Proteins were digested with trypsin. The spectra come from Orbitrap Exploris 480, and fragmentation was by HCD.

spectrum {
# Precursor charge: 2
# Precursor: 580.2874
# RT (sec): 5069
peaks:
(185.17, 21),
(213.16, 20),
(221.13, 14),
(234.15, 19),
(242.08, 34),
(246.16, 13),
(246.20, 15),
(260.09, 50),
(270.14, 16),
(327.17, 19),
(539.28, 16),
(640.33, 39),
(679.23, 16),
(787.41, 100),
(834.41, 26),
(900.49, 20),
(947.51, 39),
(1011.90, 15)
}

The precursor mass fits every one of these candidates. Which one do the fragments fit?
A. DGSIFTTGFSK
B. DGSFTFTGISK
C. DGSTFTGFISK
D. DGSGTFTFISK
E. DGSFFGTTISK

A

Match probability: 99%
Matched peaks:
* 234.15 = y2+
* 242.08 = b3-H2O+
* 260.09 = b3+
* 270.14 = y5++
* 539.28 = y5+
* 640.33 = y6+
* 787.41 = y7+
* 900.49 = y8+